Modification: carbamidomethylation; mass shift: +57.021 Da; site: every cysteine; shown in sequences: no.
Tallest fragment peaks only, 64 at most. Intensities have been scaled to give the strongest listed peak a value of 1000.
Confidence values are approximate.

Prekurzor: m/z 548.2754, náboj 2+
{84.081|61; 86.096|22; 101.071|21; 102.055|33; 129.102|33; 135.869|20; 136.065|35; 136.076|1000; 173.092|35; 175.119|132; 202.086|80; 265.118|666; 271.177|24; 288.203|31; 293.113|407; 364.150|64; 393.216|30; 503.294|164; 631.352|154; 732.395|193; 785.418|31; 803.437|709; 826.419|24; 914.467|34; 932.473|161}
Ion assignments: immonium Y (136.076), y(7) (803.437), a(2) (265.118), b(2) (293.113), y(6) (732.395), y(4) (503.294), y(8) (932.473), y(5) (631.352), y(1) (175.119), b(3) (364.150), int(AT) (173.092), y(8)-H2O (914.467), immonium E (102.055), y(2) (288.203), y(7)-H2O (785.418), y(7)-H2O^2+ (393.216), y(2)-NH3 (271.177), immonium L/I (86.096), immonium Q (101.071)
Candidate: YEATQSQIR
Est. probability: 99%
Alternatives: -
Calculated monoisotopic mass: 1094.5356 Da
Matched intensity: 94%
Bonds covered: 7 of 8
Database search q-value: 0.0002
From protein: Large ribosomal subunit protein uL4 (rpl-4, O02056)
Organism: Caenorhabditis elegans

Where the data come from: The sample material stems from Caenorhabditis elegans. Sample conditions: material: whole animals, neuronal proteins labelled by TurboID; genotype: pkc-1(nj3) loss of function; pan-neuronal TurboID; time: young adult; extract: streptavidin-enriched proteins, total peptides. The digestion used trypsin. Spectra from Q Exactive HF, fragmentation method HCD.